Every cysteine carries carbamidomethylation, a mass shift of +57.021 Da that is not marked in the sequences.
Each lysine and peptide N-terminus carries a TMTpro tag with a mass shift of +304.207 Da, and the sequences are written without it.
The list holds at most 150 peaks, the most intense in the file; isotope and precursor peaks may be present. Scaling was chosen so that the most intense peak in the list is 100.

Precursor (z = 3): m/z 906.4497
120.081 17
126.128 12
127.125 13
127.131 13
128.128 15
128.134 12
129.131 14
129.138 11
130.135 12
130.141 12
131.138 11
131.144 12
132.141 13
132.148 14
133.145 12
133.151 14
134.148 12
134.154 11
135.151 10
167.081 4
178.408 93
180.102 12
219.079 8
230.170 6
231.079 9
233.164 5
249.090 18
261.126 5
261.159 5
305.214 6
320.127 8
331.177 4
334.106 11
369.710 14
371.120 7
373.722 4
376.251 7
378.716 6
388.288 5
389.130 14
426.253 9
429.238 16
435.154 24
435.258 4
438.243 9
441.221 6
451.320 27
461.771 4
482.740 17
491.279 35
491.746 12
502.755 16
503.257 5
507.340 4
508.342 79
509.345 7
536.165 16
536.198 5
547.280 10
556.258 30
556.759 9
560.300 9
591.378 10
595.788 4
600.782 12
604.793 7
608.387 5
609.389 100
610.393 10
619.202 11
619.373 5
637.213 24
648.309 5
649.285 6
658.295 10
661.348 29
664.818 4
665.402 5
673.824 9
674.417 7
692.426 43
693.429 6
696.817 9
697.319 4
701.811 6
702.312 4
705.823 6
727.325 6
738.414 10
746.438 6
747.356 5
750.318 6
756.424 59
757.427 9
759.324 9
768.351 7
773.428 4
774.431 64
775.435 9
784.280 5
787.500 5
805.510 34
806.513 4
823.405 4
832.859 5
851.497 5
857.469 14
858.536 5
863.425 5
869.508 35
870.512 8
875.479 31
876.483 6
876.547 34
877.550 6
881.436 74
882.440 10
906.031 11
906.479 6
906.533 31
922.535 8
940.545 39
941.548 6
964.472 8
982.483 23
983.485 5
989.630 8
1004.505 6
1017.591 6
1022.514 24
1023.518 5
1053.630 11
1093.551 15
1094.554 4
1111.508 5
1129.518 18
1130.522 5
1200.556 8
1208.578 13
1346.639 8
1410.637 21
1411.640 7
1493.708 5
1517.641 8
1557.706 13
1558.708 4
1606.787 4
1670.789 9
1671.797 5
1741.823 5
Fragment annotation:
  451.320 y1+
  508.342 y2+
  609.389 y3+
  756.424 y4+
  378.716 y4++
  869.508 y5+
  435.258 y5++
  940.545 y6+
  1053.630 y7+
  376.251 b1+
  491.279 b2+
  1129.518 b7+
  1200.556 b8+
  1517.641 b11+
  591.378 y3-H2O+
  692.426 y4-CH4SO+
  738.414 y4-H2O+
  369.710 y4-H2O++
  805.510 y5-CH4SO+
  851.497 y5-H2O+
  426.253 y5-H2O++
  876.547 y6-CH4SO+
  922.535 y6-H2O+
  461.771 y6-H2O++
  989.630 y7-CH4SO+
  1111.508 b7-H2O+
  389.130 int(ADSD)
  120.081 F immonium
  305.214 intact tag
  126.128 reporter
  127.125 reporter
  127.131 reporter
  128.128 reporter
  128.134 reporter
  129.131 reporter
  129.138 reporter
  130.135 reporter
  130.141 reporter
  131.138 reporter
  131.144 reporter
  132.141 reporter
  132.148 reporter
  133.145 reporter
  133.151 reporter
  134.148 reporter
  134.154 reporter
  135.151 reporter
  509.345 y2+ iso1
  610.393 y3+ iso1
  693.429 y4-CH4SO+ iso1
  757.427 y4+ iso1
  806.513 y5-CH4SO+ iso1
  870.512 y5+ iso1
  877.550 y6-CH4SO+ iso1
  941.548 y6+ iso1
  1130.522 b7+ iso1
Leading candidate: ADCTITM[+31.9898]ADSDFLALM[+15.9949]TGK [85%]
Modified residues: dioxidation on M7 and oxidation on M16; Molecular formula: C102[13C]14H191N23[15N]4O40S3; Theoretical neutral mass: 2716.3255 Da; Species: Homo sapiens; Precursor neutral mass: 2716.327 Da

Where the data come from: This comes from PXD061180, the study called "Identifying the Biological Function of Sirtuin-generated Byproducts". Species sampled: Homo sapiens. The sample: strain: HCT116; material: cell lysate; extract: soluble fraction after 48-58 °C heat gradient; multiplexed treatments: water control, O-acetyl-ADP-ribose, ADP-ribose, nicotinamide, NAD, AMP (1 mM each). The digest was prepared with trypsin. Fragmentation by HCD; spectra measured on Orbitrap Fusion Lumos.